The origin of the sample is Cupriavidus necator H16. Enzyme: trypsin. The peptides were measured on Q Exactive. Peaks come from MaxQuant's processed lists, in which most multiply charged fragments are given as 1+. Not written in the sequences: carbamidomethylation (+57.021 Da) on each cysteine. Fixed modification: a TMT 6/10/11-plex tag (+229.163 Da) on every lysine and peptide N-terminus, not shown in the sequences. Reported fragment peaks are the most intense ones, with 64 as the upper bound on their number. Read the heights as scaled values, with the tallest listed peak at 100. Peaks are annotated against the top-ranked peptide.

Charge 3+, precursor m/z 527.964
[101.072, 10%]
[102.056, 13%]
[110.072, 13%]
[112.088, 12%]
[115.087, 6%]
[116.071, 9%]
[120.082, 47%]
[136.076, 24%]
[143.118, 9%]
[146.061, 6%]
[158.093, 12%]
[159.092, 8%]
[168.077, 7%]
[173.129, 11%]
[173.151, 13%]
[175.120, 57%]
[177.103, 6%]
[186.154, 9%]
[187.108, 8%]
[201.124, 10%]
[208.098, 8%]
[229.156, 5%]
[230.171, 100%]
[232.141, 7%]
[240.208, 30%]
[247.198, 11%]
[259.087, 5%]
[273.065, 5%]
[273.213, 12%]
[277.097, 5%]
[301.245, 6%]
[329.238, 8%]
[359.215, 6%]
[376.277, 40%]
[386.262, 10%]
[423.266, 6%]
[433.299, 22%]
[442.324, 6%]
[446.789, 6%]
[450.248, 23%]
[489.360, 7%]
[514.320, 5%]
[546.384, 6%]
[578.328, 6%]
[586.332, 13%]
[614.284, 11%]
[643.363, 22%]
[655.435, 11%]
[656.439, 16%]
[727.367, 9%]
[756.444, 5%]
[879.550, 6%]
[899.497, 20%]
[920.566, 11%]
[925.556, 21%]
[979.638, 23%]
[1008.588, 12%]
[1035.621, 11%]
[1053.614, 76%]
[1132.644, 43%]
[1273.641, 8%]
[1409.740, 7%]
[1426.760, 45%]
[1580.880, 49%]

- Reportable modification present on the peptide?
  No.

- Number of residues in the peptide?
  It has 9 residues.

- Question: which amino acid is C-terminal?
  Arginine [R].

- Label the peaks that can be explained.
  y1 at 175.12, y3 at 450.25, b1 at 359.22, b4 at 920.57, b6 at 1132.64, y1-17 at 158.09, immonium Q at 101.07, immonium E at 102.06, immonium R-17 at 112.09, immonium F at 120.08, tag ion at 230.17

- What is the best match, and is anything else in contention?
  EGKFPDFQR
ID confidence: 95%